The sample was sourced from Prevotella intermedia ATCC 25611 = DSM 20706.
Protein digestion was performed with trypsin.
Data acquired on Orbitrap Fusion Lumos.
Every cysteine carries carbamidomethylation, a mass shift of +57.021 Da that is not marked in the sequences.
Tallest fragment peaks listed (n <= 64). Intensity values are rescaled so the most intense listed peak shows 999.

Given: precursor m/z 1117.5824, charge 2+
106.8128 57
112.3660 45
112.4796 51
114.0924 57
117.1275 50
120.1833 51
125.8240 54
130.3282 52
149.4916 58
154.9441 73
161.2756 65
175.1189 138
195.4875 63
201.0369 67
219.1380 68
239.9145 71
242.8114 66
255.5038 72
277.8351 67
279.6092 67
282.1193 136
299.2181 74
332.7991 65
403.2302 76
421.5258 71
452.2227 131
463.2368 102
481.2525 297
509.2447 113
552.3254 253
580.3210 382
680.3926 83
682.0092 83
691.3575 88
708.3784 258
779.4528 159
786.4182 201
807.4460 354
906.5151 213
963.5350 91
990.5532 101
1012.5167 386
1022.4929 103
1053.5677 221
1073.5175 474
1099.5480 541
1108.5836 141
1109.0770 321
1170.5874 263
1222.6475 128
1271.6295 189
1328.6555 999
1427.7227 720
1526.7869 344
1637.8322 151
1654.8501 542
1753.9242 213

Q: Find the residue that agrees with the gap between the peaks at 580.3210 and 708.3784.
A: The interval measures 128.0574 and matches glutamine (Q), residue mass 128.0586.

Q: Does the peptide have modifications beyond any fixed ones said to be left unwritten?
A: No.

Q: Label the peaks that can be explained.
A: 175.1189 (y(1)), 282.1193 (internal GSH), 452.2227 (internal SHVQ), 463.2368 (b(5)-H2O), 481.2525 (b(5)), 552.3254 (a(6)), 580.3210 (b(6)), 691.3575 (b(7)-NH3), 708.3784 (b(7)), 779.4528 (a(8)), 786.4182 (y(8)), 807.4460 (b(8)), 906.5151 (b(9)), 963.5350 (b(10)), 1012.5167 (y(10)), 1099.5480 (y(11)), 1108.5836 (parent-H2O 2+), 1109.0770 (parent-NH3 2+), 1170.5874 (y(12)), 1222.6475 (b(13)), 1271.6295 (y(13)), 1328.6555 (y(14)), 1427.7227 (y(15)), 1526.7869 (y(16)), 1637.8322 (y(17)-NH3), 1654.8501 (y(17)), 1753.9242 (y(18))

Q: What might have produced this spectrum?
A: KAGSHVQVVGTASPEGGAALNQR (99%)

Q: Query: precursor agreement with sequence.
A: The m/z calculates to 1117.5854, so the error is -2.7 ppm.

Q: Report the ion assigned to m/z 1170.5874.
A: m/z 1170.5874 is due to y(12), that is, the last 12 residues (ASPEGGAALNQR), charge 1+.